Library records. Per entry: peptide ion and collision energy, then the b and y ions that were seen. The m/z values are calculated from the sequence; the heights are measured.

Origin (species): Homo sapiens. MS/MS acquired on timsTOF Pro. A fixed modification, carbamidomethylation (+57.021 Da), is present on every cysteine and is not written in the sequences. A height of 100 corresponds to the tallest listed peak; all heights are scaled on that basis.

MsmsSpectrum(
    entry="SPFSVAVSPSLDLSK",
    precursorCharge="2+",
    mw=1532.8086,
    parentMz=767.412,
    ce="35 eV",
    ms2={332.160: (49.0, "b3"), 347.229: (39.0, "y3"), 419.193: (46.0, "b4"), 462.256: (19.0, "y4"), 518.261: (57.0, "b5"), 575.340: (22.0, "y5"), 589.298: (93.0, "b6"), 688.366: (68.0, "b7"), 759.425: (42.0, "y7"), 775.398: (54.0, "b8"), 846.457: (69.0, "y8"), 945.525: (49.0, "y9"), 1016.562: (100.0, "y10"), 1115.631: (41.0, "y11"), 1202.663: (42.0, "y12"), 1300.678: (27.0, "b13"), 1349.731: (9.0, "y13"), 1387.710: (22.0, "b14")}
)

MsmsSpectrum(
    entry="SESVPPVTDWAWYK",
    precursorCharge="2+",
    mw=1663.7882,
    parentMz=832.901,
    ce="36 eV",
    ms2={217.082: (52.3, "b2"), 304.114: (53.7, "b3"), 310.176: (35.6, "y2"), 403.182: (84.3, "b4"), 496.255: (4.2, "y3"), 500.235: (29.2, "b5"), 567.293: (31.5, "y4"), 597.288: (16.7, "b6"), 696.356: (29.2, "b7"), 753.372: (19.9, "y5"), 797.404: (11.1, "b8"), 912.431: (4.2, "b9"), 969.446: (23.6, "y7"), 1068.515: (10.7, "y8"), 1098.510: (12.5, "b10"), 1165.568: (21.3, "y9"), 1169.547: (21.3, "b11"), 1262.620: (100.0, "y10"), 1355.627: (10.7, "b12"), 1448.721: (20.4, "y12")}
)

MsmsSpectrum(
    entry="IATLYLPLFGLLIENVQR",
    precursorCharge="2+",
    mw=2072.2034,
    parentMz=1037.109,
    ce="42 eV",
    ms2={286.176: (67.8, "b3"), 399.260: (26.4, "b4"), 402.246: (60.9, "y3"), 516.289: (64.4, "y4"), 562.324: (93.1, "b5"), 645.331: (11.5, "y5"), 675.408: (43.7, "b6"), 758.416: (52.9, "y6"), 871.500: (100.0, "y7"), 1032.613: (10.3, "b9"), 1041.605: (44.8, "y9"), 1188.674: (11.5, "y10"), 1398.810: (64.4, "y12"), 1428.886: (10.3, "b13"), 1511.894: (40.2, "y13"), 1674.958: (24.1, "y14")}
)

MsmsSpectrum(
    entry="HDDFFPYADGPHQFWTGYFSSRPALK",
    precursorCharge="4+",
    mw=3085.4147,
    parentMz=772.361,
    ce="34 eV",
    ms2={253.093: (28.0, "b2"), 368.120: (44.0, "b3"), 379.730: (97.3, "y7^2"), 453.264: (46.7, "y8^2"), 515.188: (28.0, "b4"), 534.795: (64.0, "y9^2"), 563.306: (58.6, "y10^2"), 583.233: (70.7, "b10^2"), 584.388: (52.0, "y5"), 613.830: (76.0, "y11^2"), 662.257: (54.7, "b5"), 671.420: (14.7, "y6"), 700.289: (82.7, "b12^2"), 758.452: (100.0, "y7"), 780.404: (56.0, "y13^2"), 837.852: (80.0, "b14^2"), 905.520: (54.7, "y8"), 922.373: (57.3, "b7"), 930.892: (88.0, "b15^2"), 1009.926: (66.7, "b17^2"), 1047.513: (33.3, "y18^2"), 1083.032: (64.0, "y19^2"), 1091.458: (62.6, "b18^2"), 1108.437: (13.3, "b9"), 1125.605: (28.0, "y10"), 1164.563: (74.7, "y20^2"), 1165.458: (26.7, "b10"), 1213.090: (85.4, "y21^2"), 1226.653: (32.0, "y11"), 1286.624: (26.7, "y22^2"), 1687.859: (52.0, "y14")}
)

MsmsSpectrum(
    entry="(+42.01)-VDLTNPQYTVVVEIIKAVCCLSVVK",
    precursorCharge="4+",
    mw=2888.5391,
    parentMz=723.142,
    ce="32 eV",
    ms2={545.366: (28.4, "y5"), 585.288: (60.0, "b5"), 695.401: (96.9, "y12^2"), 809.457: (45.3, "y14^2"), 858.991: (100.0, "y15^2"), 908.525: (79.0, "y16^2"), 959.049: (86.3, "y17^2"), 973.463: (45.3, "b8"), 1074.510: (10.5, "b9"), 1173.579: (39.0, "b10")}
)

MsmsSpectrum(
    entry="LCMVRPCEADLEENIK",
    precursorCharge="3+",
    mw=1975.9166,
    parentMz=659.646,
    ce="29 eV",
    ms2={274.122: (76.9, "b2"), 374.240: (30.8, "y3"), 405.162: (23.8, "b3"), 503.282: (27.3, "y4"), 504.231: (44.8, "b4"), 616.765: (41.3, "b10^2"), 632.325: (7.0, "y5"), 660.332: (25.2, "b5"), 673.307: (30.1, "b11^2"), 737.354: (30.8, "y12^2"), 745.409: (6.3, "y6"), 786.888: (28.0, "y13^2"), 852.408: (100.0, "y14^2"), 860.436: (35.0, "y7"), 917.415: (16.1, "b7"), 931.473: (29.4, "y8"), 932.424: (42.7, "y15^2"), 1232.522: (27.3, "b10"), 1317.599: (6.3, "y11")}
)

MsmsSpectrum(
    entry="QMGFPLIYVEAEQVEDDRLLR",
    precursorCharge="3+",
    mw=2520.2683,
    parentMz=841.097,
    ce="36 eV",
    ms2={260.106: (22.0, "b2"), 317.128: (40.6, "b3"), 336.711: (80.2, "y5^2"), 464.196: (59.3, "b4"), 557.388: (27.5, "y4"), 572.309: (58.3, "y9^2"), 672.415: (37.4, "y5"), 674.333: (22.0, "b6"), 736.871: (63.7, "y12^2"), 786.405: (100.0, "y13^2"), 787.442: (20.9, "y6"), 867.936: (24.2, "y14^2"), 924.479: (49.4, "y15^2"), 981.021: (36.3, "y16^2"), 1029.547: (98.9, "y17^2"), 1103.081: (82.4, "y18^2"), 1131.592: (28.6, "y19^2")}
)

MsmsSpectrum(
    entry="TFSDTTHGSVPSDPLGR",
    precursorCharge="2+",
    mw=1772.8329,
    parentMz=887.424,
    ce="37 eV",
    ms2={442.277: (100.0, "y4"), 653.278: (33.3, "b6"), 741.389: (15.0, "y7"), 840.457: (75.0, "y8"), 984.511: (35.0, "y10"), 1033.458: (23.3, "b10"), 1332.570: (60.0, "b13")}
)

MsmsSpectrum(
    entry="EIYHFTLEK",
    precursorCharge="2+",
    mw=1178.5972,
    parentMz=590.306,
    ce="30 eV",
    ms2={243.134: (17.4, "b2"), 276.155: (32.6, "y2"), 389.239: (31.8, "y3"), 406.197: (17.4, "b3"), 490.287: (100.0, "y4"), 543.256: (31.1, "b4"), 637.356: (33.3, "y5"), 690.325: (30.3, "b5"), 774.414: (14.4, "y6"), 791.372: (6.8, "b6"), 904.456: (43.9, "b7"), 937.478: (14.4, "y7"), 1033.499: (6.8, "b8")}
)

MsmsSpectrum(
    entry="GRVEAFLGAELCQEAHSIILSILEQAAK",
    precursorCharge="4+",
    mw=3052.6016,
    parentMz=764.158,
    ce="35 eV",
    ms2={289.187: (85.1, "y3"), 417.246: (70.2, "y4"), 451.248: (100.0, "b9^2"), 513.278: (62.7, "b5"), 515.769: (72.4, "b10^2"), 546.288: (55.3, "y5"), 659.372: (54.2, "y6"), 660.346: (45.8, "b6"), 772.456: (43.6, "y7"), 773.430: (10.6, "b7"), 830.452: (20.2, "b8"), 859.488: (46.8, "y8"), 875.989: (68.1, "y16^2"), 928.441: (50.0, "b17^2"), 956.004: (11.7, "y17^2"), 972.572: (11.7, "y9"), 984.983: (57.5, "b18^2"), 1012.546: (19.2, "y18^2"), 1030.532: (46.8, "b10"), 1041.526: (47.9, "b19^2"), 1077.067: (27.7, "y19^2"), 1085.656: (92.5, "y10"), 1112.586: (21.3, "y20^2"), 1141.096: (27.7, "y21^2"), 1141.583: (39.4, "b21^2"), 1143.616: (10.6, "b11"), 1493.869: (21.3, "y14")}
)

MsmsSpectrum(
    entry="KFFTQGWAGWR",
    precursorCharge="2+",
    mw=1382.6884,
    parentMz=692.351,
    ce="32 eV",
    ms2={361.198: (73.8, "y2"), 418.220: (33.8, "y3"), 423.239: (46.1, "b3"), 652.345: (38.5, "b5"), 675.336: (100.0, "y5"), 732.358: (67.7, "y6"), 895.446: (32.3, "b7"), 1108.532: (69.2, "y9"), 1255.601: (60.0, "y10")}
)